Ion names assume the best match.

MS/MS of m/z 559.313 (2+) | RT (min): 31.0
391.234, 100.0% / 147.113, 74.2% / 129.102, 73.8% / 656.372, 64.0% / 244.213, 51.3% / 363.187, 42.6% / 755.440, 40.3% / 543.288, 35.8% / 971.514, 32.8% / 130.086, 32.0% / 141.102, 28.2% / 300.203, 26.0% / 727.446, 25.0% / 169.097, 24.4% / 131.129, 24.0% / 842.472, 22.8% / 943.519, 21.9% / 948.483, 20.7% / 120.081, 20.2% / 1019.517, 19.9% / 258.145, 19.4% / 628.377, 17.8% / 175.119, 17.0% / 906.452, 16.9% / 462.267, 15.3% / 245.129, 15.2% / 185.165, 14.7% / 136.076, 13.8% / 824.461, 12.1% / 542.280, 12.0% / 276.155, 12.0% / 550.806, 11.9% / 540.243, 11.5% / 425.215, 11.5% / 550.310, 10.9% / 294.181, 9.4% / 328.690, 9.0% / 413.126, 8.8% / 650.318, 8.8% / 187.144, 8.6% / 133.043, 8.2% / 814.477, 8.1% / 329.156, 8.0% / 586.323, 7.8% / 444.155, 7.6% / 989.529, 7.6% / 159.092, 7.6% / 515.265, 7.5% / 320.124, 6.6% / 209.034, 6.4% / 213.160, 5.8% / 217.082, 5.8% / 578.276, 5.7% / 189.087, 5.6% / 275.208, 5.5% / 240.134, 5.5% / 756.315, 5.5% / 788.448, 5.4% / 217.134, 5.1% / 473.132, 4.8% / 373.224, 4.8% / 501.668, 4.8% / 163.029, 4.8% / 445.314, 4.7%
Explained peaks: 147.113 = y1 +K, 276.155 = y2 +E, 363.187 = y3 +S, 329.156 = b3 +RGD, 543.288 = b5 +TI, 656.372 = b6 +I, 328.690 = b6^2+, 755.440 = b7 +V, 842.472 = b8 +S, 971.514 = b9 +E, 129.102 = y1-H2O, 130.086 = y1-NH3, 258.145 = y2-H2O, 824.461 = b8-H2O, 628.377 = a6, 727.446 = a7, 814.477 = a8, 943.519 = a9, 550.310 = p-H2O^2+, 550.806 = p-NH3^2+
Best candidate: RGDTIIVSEK
Confidence: almost certain
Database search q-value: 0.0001
Observed mass: 1116.611 Da
Stretches of unproven order: R1-D3, T4-I5

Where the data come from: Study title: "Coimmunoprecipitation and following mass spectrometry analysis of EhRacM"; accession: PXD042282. Organism: Entamoeba histolytica HM-1:IMSS. Sample details: strain: HM-1:IMSS; material: trophozoites; genotype: empty vector (pEhEx-HA mock); treatment: DSP crosslinking; medium: BIS medium; extract: anti-HA co-immunoprecipitation eluate. The peptides come from proteins digested with trypsin. Acquisition instrument: Orbitrap Fusion Lumos.